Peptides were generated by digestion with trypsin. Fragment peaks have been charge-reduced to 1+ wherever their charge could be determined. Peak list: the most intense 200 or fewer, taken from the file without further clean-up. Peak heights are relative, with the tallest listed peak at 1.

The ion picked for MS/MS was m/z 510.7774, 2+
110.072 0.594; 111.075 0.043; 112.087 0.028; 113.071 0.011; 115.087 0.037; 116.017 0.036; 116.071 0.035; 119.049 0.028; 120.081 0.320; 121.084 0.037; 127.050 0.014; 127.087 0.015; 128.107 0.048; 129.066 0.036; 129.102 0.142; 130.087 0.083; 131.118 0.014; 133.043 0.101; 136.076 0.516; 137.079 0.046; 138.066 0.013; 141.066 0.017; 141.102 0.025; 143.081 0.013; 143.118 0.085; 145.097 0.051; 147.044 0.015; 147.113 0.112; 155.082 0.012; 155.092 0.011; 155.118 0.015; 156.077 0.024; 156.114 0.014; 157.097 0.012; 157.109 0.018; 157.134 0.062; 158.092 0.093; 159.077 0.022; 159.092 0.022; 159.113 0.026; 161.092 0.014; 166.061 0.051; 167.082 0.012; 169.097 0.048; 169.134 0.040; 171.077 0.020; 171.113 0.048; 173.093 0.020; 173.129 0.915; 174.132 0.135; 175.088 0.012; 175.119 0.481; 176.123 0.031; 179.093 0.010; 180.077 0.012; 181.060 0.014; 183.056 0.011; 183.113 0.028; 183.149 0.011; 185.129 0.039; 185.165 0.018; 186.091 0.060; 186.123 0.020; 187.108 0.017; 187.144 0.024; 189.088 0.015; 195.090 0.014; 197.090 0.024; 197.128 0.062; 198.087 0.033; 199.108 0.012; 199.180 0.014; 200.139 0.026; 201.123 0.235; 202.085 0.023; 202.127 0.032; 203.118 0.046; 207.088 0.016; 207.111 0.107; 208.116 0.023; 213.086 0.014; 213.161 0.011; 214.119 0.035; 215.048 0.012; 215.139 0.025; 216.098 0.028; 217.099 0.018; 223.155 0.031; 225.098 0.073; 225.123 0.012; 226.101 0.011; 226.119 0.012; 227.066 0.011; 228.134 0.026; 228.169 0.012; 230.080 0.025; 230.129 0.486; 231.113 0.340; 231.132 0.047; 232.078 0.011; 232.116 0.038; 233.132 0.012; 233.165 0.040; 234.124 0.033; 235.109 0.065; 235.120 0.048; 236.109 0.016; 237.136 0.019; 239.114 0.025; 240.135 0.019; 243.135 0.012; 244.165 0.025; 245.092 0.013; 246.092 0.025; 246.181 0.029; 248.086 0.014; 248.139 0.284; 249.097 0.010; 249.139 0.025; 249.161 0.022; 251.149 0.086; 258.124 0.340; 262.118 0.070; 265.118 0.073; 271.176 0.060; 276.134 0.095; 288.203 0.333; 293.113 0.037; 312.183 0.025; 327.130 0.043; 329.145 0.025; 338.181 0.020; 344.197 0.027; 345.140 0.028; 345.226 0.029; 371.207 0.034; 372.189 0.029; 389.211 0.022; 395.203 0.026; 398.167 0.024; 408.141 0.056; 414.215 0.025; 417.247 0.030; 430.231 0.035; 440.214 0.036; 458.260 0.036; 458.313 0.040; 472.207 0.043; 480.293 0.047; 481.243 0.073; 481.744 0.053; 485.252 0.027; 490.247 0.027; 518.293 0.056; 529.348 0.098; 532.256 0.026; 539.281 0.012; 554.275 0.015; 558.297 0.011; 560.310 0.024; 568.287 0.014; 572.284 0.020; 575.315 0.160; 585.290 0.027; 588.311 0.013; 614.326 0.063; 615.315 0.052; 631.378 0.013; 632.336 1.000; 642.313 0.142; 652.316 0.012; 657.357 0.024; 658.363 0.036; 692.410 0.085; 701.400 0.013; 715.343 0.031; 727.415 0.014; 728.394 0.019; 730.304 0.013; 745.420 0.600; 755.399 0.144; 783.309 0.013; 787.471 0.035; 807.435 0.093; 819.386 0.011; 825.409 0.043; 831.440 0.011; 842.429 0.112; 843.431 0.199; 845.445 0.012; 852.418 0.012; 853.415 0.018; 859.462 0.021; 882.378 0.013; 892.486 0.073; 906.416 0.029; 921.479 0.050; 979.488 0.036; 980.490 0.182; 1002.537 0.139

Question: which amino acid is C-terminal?
The residue is arginine (R).

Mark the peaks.
175.119 y1 +R, 288.203 y2 +L, 417.247 y3 +E, 518.293 y4 +T, 575.315 y5 +G, 632.336 y6 +G, 745.420 y7 +I, 892.486 y8 +F, 276.134 b2 +QF, 157.109 y1-H2O, 158.092 y1-NH3, 271.176 y2-NH3, 614.326 y6-H2O, 615.315 y6-NH3, 727.415 y7-H2O, 728.394 y7-NH3, 258.124 b2-H2O, 371.207 b3-H2O, 372.189 b3-NH3, 485.252 b5-H2O, 715.343 b7-H2O, 248.139 a2, 198.087 int GGT-H2O, 216.098 int GGT, 228.134 int IGG, 345.140 int GGTE, 112.087 imm R-NH3, 120.081 imm F, 121.084 imm F iso1, 176.123 y1 iso1

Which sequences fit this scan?
QFIGGTELR
Probability correct: 0.99

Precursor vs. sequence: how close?
The m/z should be 510.7773 in theory, so the error is +0.2 ppm.